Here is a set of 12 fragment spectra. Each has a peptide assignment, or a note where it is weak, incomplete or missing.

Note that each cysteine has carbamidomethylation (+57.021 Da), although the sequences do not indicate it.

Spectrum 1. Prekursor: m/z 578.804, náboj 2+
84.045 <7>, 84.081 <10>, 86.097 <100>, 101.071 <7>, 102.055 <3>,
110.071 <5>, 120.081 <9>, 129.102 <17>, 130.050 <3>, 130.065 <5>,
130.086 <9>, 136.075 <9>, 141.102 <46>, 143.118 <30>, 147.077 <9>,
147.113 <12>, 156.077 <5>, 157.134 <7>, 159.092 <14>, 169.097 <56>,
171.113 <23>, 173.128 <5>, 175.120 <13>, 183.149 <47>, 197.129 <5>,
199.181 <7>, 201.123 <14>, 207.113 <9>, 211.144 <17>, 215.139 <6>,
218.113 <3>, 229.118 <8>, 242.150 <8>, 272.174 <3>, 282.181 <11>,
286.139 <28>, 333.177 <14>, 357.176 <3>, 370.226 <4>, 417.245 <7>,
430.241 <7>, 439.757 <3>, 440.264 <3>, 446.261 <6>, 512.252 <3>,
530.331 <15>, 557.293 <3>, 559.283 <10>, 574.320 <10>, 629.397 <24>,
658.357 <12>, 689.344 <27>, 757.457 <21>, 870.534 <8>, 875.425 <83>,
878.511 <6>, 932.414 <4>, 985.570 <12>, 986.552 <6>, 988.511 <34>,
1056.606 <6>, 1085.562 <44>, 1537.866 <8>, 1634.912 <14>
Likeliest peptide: APIWDQLGEK - very strong
Chemical formula: C53H81N13O16
Intensity explained: 67%
Neutral mass: 1155.593 Da
Order not fixed by the main ion series: G8-E9
Ion assignments: 147.113 is y1, 333.177 is y3, 446.261 is y4, 574.320 is y5, 689.344 is y6, 875.425 is y7, 988.511 is y8, 1085.562 is y9, 169.097 is b2, 282.181 is b3, 129.102 is y1-H2O, 130.086 is y1-NH3, 557.293 is y5-NH3, 141.102 is a2, 143.118 is internal-LG-CO, 171.113 is internal-LG, 183.149 is internal-PI-CO, 211.144 is internal-PI, 242.150 is internal-QL, 357.176 is internal-DQL, 512.252 is internal-PIWD, 84.045 is E-H2O immonium, 84.081 is K-NH3 immonium, 86.097 is L/I immonium, 101.071 is Q immonium, 102.055 is E immonium, 159.092 is W immonium

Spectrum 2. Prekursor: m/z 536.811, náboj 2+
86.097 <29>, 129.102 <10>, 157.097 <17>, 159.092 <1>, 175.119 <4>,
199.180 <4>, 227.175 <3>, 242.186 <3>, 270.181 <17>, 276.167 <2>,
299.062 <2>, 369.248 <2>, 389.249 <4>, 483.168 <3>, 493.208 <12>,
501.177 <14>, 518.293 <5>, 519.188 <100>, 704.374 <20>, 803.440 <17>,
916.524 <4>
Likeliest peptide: [+43.0058]-LIVWELTR - strong
Chemical formula: C50H81N13O13
Intensity explained: 50%
Neutral mass: 1071.607 Da
Order not fixed by the main ion series: none
Ion assignments: 175.119 is y1, 276.167 is y2, 389.249 is y3, 518.293 is y4, 704.374 is y5, 803.440 is y6, 916.524 is y7, 157.097 is b1, 270.181 is b2, 369.248 is b3, 129.102 is a1, 242.186 is a2, 86.097 is L/I immonium, 159.092 is W immonium

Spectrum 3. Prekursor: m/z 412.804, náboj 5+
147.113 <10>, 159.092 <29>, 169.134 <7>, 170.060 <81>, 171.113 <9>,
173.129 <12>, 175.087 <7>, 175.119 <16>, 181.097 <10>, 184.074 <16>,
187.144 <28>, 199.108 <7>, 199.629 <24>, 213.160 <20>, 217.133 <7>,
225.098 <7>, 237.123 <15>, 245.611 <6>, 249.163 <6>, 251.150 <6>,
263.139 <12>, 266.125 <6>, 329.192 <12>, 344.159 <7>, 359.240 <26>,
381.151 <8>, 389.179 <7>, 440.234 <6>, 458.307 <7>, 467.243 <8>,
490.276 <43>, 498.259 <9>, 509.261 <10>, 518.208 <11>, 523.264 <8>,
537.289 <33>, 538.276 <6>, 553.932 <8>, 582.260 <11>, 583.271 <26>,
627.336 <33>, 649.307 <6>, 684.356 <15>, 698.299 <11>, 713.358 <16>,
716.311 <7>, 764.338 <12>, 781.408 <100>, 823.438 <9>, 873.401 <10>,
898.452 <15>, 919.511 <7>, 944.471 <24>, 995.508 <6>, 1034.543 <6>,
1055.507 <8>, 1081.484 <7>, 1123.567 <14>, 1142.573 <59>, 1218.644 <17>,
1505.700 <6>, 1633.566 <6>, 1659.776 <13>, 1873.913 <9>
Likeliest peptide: WTIHQDHPTYPGHARPF - very strong
Chemical formula: C96H130N28O24
Intensity explained: 41%
Neutral mass: 2058.984 Da
Order not fixed by the main ion series: T2-I3, Q5-H7, A14-R15, P16-F17
Ion assignments: 263.139 is y2, 490.276 is y4, 627.336 is y5, 684.356 is y6, 781.408 is y7, 944.471 is y8, 523.264 is y9²⁺, 1142.573 is y10, 1659.776 is y14, 553.932 is y14³⁺, 1873.913 is y16, 538.276 is b4, 1505.700 is y13-NH3, 649.307 is b5-NH3, 764.338 is b6-NH3, 266.125 is internal-GHA, 381.151 is internal-HQD, 518.208 is internal-HQDH, 159.092 is W immonium

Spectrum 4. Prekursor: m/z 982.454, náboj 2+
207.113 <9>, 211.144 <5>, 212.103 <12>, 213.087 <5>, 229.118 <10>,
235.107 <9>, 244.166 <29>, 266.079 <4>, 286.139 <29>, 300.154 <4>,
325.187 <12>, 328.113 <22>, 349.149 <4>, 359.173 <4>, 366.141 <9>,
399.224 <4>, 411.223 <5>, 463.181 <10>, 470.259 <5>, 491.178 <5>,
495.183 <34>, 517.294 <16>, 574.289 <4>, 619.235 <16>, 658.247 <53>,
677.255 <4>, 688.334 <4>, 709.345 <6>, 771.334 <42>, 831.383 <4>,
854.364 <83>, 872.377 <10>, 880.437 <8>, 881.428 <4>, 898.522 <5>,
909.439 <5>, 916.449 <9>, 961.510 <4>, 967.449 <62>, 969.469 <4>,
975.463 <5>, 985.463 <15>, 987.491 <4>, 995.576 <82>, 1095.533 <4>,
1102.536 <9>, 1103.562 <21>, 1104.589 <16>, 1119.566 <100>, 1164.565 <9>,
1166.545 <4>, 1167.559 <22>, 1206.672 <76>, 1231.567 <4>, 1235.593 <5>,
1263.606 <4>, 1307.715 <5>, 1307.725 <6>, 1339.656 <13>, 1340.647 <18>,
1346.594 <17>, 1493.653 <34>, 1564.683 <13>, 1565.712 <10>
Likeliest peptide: DLGLAFDEWDLNYYTK with an M+1 precursor - strong
Chemical formula: C92H127N19O29
Intensity explained: 14%
Neutral mass: 1962.893 Da (M+1 peak)
Order not fixed by the main ion series: D1-L2, D10-L11, Y14-K16
Ion assignments: 411.223 is y3, 574.289 is y4, 688.334 is y5, 916.449 is y7, 1102.536 is y8, 1231.567 is y9, 1346.594 is y10, 1493.653 is y11, 1564.683 is y12, 229.118 is b2, 286.139 is b3, 399.224 is b4, 470.259 is b5

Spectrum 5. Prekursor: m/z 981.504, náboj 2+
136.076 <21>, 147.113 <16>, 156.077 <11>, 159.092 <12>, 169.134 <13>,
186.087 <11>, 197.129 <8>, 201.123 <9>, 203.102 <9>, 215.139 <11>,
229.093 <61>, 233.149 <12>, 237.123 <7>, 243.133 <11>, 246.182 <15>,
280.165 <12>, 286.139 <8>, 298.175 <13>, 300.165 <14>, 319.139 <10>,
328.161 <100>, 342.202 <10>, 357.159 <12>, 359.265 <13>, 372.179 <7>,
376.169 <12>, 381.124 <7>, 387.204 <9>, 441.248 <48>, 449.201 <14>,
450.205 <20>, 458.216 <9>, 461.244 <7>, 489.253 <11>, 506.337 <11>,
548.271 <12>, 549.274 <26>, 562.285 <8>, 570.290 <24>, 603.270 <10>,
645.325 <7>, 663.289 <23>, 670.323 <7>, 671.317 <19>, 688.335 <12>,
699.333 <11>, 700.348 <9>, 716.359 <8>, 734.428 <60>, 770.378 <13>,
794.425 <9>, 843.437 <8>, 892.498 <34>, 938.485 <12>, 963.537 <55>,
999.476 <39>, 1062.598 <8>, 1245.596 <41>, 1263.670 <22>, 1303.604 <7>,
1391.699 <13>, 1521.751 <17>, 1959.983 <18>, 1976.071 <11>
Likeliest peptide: [+43.0058]-GQVLEESNVAGTPMFIVK - strong
Chemical formula: C86H140N22O28S
Intensity explained: 55%
Neutral mass: 1960.993 Da
Order not fixed by the main ion series: G1-Q2, S7-N8, G11-T12, P13-M14
Ion assignments: 147.113 is y1, 246.182 is y2, 359.265 is y3, 506.337 is y4, 734.428 is y6, 892.498 is y8, 963.537 is y9, 1062.598 is y10, 1263.670 is y12, 1521.751 is y14, 229.093 is b2, 328.161 is b3, 441.248 is b4, 570.290 is b5, 699.333 is b6, 999.476 is b9, 300.165 is a3, 215.139 is internal-LE-CO, 243.133 is internal-LE, 342.202 is internal-VLE, 372.179 is internal-LEE, 376.169 is internal-PMF, 489.253 is internal-PMFI

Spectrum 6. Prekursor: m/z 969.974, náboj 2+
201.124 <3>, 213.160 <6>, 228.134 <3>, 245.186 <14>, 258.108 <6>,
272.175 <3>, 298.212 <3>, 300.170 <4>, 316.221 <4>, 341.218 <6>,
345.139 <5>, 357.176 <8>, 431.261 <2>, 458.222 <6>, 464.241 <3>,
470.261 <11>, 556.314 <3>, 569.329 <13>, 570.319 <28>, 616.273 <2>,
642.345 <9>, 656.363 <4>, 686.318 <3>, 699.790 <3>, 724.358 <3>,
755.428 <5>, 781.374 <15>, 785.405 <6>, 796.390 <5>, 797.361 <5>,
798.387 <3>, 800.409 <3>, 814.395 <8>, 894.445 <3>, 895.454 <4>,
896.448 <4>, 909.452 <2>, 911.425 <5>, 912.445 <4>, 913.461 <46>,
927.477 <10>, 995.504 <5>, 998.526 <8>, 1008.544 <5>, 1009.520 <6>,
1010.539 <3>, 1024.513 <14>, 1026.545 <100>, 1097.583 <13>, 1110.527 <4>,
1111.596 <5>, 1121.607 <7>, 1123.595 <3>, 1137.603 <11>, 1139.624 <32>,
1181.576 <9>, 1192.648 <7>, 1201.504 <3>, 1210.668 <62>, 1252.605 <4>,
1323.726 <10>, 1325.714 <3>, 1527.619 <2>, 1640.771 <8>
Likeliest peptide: IWDSNWILDSFMGQVK - strong
Chemical formula: C90H131N21O25S
Intensity explained: 7%
Neutral mass: 1937.933 Da
Order not fixed by the main ion series: I1-W2, D3-N5, D9-M12, G13-K16
Ion assignments: 431.261 is y4, 911.425 is y8, 1024.513 is y9, 1137.603 is y10, 300.170 is b2, 616.273 is b5, 272.175 is a2

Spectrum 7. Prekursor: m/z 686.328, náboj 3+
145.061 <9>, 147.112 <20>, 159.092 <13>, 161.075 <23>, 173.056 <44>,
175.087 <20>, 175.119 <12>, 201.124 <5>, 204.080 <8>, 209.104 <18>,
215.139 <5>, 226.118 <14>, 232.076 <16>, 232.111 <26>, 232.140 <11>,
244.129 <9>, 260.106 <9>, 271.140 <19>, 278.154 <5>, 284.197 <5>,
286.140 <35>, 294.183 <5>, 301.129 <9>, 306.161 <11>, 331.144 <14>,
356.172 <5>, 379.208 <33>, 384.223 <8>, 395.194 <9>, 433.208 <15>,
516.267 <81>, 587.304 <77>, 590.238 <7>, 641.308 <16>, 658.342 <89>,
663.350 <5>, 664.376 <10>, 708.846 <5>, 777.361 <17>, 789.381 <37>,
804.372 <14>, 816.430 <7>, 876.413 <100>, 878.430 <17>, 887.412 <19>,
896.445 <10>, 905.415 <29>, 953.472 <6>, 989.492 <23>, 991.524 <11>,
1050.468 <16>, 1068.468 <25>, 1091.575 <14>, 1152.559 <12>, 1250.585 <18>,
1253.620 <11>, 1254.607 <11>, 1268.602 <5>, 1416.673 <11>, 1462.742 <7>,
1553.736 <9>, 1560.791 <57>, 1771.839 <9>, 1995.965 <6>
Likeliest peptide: [+43.0058]-ELFAHYTYLSMAAHFGR - strong
Chemical formula: C95H133N25O25S
Intensity explained: 66%
Neutral mass: 2055.962 Da
Order not fixed by the main ion series: none
Ion assignments: 175.119 is y1, 232.140 is y2, 379.208 is y3, 516.267 is y4, 587.304 is y5, 658.342 is y6, 789.381 is y7, 395.194 is y7²⁺, 876.413 is y8, 989.492 is y9, 1152.559 is y10, 1253.620 is y11, 1416.673 is y12, 708.846 is y12²⁺, 1553.736 is y13, 1771.839 is y15, 173.056 is b1, 286.140 is b2, 433.208 is b3, 641.308 is b5, 804.372 is b6, 905.415 is b7, 1068.468 is b8, 1268.602 is b10, 887.412 is b7-H2O, 1050.468 is b8-H2O, 1250.585 is b10-H2O, 145.061 is a1, 201.124 is internal-LS, 209.104 is internal-AH, 301.129 is internal-HY, 356.172 is internal-FAH

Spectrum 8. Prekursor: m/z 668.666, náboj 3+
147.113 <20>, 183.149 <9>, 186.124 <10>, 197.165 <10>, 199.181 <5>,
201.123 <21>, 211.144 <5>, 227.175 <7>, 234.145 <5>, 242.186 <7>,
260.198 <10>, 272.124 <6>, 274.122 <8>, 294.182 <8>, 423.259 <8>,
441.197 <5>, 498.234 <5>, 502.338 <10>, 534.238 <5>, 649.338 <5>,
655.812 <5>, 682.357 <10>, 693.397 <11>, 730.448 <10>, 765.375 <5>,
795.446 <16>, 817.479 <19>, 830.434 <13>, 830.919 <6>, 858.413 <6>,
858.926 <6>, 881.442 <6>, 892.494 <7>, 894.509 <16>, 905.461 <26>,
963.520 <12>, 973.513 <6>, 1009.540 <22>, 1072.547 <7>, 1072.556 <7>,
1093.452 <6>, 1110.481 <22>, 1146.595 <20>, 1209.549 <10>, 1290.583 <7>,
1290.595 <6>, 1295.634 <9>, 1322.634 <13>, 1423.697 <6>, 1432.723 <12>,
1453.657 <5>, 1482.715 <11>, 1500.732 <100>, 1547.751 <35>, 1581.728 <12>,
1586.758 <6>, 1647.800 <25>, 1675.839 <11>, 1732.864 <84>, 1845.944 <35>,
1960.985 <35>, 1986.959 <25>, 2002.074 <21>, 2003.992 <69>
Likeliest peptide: [+43.0058]-DIGKDSQAHDVLMQYLK - strong
Chemical formula: C86H138N24O29S
Intensity explained: 49%
Neutral mass: 2002.976 Da
Order not fixed by the main ion series: S6-A8
Ion assignments: 147.113 is y1, 260.198 is y2, 423.259 is y3, 682.357 is y5, 795.446 is y6, 894.509 is y7, 1009.540 is y8, 1146.595 is y9, 1432.723 is y12, 1547.751 is y13, 1675.839 is y14, 1732.864 is y15, 1845.944 is y16, 272.124 is b2, 498.234 is b9²⁺, 1110.481 is b10, 1209.549 is b11, 1322.634 is b12, 1453.657 is b13, 1581.728 is b14, 242.186 is y2-H2O, 765.375 is y13-H2O²⁺, 858.413 is y15-NH3²⁺, 1093.452 is b10-NH3, 2003.992 is parent, 186.124 is internal-GK

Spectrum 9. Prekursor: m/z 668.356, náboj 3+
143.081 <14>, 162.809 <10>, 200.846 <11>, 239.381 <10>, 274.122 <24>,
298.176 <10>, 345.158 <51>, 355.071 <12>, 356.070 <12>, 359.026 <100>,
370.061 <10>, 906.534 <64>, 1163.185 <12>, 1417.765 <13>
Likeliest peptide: [+43.0058]-VMAIQADDPISFLDLLAK - weak
Neutral mass: 2002.046 Da
Ion assignments: 906.534 is y8, 1417.765 is y13, 143.081 is b1, 274.122 is b2, 345.158 is b3, 298.176 is internal-PIS

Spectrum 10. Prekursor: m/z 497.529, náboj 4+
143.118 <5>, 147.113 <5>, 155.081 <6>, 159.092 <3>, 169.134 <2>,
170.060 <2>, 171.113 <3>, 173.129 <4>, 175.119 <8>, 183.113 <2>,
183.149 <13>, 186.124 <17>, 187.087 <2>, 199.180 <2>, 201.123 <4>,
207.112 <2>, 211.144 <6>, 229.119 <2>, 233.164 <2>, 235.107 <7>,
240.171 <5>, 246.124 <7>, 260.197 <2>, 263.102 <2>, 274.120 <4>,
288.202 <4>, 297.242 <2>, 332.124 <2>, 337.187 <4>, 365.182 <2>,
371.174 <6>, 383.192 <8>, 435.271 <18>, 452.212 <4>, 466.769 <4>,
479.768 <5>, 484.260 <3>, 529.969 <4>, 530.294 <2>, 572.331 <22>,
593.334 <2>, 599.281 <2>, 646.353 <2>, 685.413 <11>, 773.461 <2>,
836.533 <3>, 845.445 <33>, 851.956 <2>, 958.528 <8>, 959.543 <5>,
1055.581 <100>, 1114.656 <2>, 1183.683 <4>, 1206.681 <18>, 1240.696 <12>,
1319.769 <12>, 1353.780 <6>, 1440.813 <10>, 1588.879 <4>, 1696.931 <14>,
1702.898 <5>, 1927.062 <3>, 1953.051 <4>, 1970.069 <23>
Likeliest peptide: [+43.0058]-KLDFSLGKPLCLHFLR - strong
Chemical formula: C92H147N25O22S
Intensity explained: 69%
Neutral mass: 1986.087 Da
Order not fixed by the main ion series: K1-L2
Ion assignments: 175.119 is y1, 288.202 is y2, 435.271 is y3, 572.331 is y4, 685.413 is y5, 845.445 is y6, 958.528 is y7, 479.768 is y7²⁺, 1055.581 is y8, 1183.683 is y9, 1240.696 is y10, 1353.780 is y11, 1440.813 is y12, 529.969 is y13³⁺, 1702.898 is y14, 851.956 is y14²⁺, 383.192 is b3-NH3, 143.118 is internal-LG-CO, 171.113 is internal-LG, 173.129 is internal-SL-CO, 183.113 is internal-SL-H2O, 183.149 is internal-PL-CO, 186.124 is internal-GK, 201.123 is internal-SL, 207.112 is internal-FS-CO, 211.144 is internal-PL, 229.119 is internal-LD, 235.107 is internal-FS, 263.102 is internal-DF, 274.120 is internal-LC, 371.174 is internal-PLC, 484.260 is internal-PLCL

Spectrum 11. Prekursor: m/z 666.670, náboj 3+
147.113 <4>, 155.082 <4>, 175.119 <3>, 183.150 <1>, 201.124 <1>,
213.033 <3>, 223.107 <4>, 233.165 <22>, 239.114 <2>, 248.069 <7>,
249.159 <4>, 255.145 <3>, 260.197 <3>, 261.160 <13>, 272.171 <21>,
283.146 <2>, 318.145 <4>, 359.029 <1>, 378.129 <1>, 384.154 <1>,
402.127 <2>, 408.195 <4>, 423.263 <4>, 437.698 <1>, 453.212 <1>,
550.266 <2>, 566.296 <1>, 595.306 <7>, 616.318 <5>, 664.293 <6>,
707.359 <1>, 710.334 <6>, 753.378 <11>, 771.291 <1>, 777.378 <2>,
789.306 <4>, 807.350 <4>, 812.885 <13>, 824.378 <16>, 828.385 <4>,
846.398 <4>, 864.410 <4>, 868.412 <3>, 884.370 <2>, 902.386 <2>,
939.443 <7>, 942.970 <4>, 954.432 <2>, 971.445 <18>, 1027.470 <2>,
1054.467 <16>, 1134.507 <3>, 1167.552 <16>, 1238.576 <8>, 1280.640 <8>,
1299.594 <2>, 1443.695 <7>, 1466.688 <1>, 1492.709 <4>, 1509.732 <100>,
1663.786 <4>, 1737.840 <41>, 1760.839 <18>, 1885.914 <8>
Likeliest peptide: LFIDPLAERDTYYEPR - very strong
Chemical formula: C92H136N22O28
Intensity explained: 47%
Neutral mass: 1996.988 Da
Order not fixed by the main ion series: L1-F2, P5-L6, A7-E8, R9-D10, T11-E14
Ion assignments: 175.119 is y1, 272.171 is y2, 828.385 is y6, 550.266 is y8²⁺, 1299.594 is y10, 1509.732 is y12, 812.885 is y13²⁺, 1737.840 is y14, 261.160 is b2, 255.145 is y2-NH3, 1492.709 is y12-NH3, 233.165 is a2

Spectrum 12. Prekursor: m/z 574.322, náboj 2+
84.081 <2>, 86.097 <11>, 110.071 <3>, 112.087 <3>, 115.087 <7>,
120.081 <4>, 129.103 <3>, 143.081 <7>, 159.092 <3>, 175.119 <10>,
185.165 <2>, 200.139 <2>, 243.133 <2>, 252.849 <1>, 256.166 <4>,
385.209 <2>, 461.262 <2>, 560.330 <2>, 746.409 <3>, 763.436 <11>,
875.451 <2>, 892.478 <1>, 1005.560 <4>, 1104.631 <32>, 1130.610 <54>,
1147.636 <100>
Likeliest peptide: [+43.0058]-VLEWVFRR - strong
Chemical formula: C54H82N16O12
Intensity explained: 64%
Neutral mass: 1146.629 Da
Order not fixed by the main ion series: W4-R7
Ion assignments: 175.119 is y1, 763.436 is y5, 892.478 is y6, 1005.560 is y7, 143.081 is b1, 256.166 is b2, 385.209 is b3, 461.262 is y3-NH3, 560.330 is y4-NH3, 746.409 is y5-NH3, 875.451 is y6-NH3, 115.087 is a1, 1147.636 is parent, 86.097 is L/I immonium, 112.087 is R-NH3 immonium, 120.081 is F immonium, 159.092 is W immonium

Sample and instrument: Derived from Nematostella vectensis. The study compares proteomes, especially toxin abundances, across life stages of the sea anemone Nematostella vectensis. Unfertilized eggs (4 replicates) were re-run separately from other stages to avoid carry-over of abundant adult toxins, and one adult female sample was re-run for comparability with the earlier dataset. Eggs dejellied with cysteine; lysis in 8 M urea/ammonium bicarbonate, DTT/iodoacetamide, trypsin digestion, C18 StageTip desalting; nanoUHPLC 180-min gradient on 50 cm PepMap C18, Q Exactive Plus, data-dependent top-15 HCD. enzyme=trypsin. Charge deconvolution was applied to those fragments whose charge was readable.